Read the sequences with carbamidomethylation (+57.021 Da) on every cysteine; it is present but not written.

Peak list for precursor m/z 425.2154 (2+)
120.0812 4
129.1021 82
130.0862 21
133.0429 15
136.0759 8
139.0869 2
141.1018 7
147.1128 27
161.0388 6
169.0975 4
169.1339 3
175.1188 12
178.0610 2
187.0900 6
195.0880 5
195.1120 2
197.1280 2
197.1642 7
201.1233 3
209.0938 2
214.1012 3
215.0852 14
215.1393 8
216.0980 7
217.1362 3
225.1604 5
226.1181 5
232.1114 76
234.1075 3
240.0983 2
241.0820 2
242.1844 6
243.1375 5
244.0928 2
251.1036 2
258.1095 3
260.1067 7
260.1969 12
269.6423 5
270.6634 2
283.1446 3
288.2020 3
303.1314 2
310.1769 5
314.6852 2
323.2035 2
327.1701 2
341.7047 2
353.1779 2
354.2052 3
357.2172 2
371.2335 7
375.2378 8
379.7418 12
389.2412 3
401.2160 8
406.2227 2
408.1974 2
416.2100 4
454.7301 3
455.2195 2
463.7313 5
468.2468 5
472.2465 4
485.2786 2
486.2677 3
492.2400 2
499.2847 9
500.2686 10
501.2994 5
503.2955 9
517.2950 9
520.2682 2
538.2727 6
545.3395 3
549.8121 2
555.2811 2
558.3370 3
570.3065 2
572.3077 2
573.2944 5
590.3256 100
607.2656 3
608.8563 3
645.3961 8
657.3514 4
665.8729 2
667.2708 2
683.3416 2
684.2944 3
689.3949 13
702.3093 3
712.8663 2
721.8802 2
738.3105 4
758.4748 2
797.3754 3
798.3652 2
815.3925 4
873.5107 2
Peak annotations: 133.0429 is a1, 175.1188 is y1, 232.1114 is a2, 260.1067 is b2, 288.2020 is y2, 303.1314 is internal SQS, 375.2378 is y3, 416.2100 is p-H2O 2+, 485.2786 is y4-H2O, 486.2677 is y4-NH3, 503.2955 is y4, 572.3077 is y5-H2O, 573.2944 is y5-NH3, 590.3256 is y5, 689.3949 is y6
Peptide matches:
  CVSQSLR - 99%
Mods: only the fixed ones; Elemental formula: C33H60N12O12S; Theoretical neutral mass: 848.4174 Da; Mass error: -1.4 ppm; Species: Dicentrarchus labrax

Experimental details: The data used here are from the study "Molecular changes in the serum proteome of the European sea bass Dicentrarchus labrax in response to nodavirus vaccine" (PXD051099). The specimen is from Dicentrarchus labrax. Experimental condition: material: blood serum. Cleaved with trypsin. Spectra were acquired on Orbitrap Exploris 480.